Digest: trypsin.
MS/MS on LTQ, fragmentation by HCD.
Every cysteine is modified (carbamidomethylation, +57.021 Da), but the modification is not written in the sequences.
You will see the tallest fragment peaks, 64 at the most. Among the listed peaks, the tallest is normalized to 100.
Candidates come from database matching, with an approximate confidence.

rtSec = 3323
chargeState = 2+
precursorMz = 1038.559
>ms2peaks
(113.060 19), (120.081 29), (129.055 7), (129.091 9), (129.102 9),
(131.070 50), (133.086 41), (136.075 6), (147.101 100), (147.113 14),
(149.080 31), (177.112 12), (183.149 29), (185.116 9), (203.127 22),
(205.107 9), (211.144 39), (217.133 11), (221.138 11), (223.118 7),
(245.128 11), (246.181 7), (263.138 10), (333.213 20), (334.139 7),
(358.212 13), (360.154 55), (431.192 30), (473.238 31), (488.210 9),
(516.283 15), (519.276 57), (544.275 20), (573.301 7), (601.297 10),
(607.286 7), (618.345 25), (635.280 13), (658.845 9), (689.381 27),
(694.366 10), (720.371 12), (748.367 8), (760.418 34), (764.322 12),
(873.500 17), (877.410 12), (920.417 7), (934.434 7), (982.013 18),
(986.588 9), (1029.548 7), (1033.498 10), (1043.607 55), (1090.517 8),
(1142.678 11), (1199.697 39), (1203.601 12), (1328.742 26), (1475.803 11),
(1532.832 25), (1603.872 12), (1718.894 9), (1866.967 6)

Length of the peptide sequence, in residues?
The peptide has 21 residues.

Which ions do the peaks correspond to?
ion	m/z
immonium F	120.08
y1-18	129.10
y1	147.11
a2	183.15
b2	211.14
int. PF-28	217.13
int. PF	245.13
y2	246.18
y3	333.21
int. FDA	334.14
b3	358.21
int. PFD	360.15
int. PFDA	431.19
b4	473.24
int. PFDAG	488.21
a5	516.28
y5	519.28
b5	544.28
a6	573.30
b6	601.30
y6	618.35
int. PFDAGF	635.28
y7	689.38
a7	720.37
b7	748.37
y8	760.42
y9	873.50
b8	877.41
b9	934.43
y20^2	982.01
y10	986.59
precursor-18^2	1029.55
b10	1033.50
y11	1043.61
b11	1090.52
y12	1142.68
y13	1199.70
b12	1203.60
y14	1328.74
y15	1475.80
y16	1532.83
y17	1603.87
y18	1718.89

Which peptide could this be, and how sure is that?
LPFDAGFEGVGLIAAVGESVK
Reliability: 99%

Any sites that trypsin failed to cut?
No.

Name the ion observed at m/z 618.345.
The peak at m/z 618.345 is the ion y6, which here means the last 6 residues (VGESVK), charge 1+.

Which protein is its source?
(thale cress) hypothetical protein (AT9943_LOCUS3462, A0A7G2E2S3), residues 374 to 394; the same sequence is also encoded elsewhere (other genes: 4).

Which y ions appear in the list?
y1, y2, y3, y5, y6, y7, y8, y9, y10, y11, y12, y13, y14, y15, y16, y17, y18 and y20.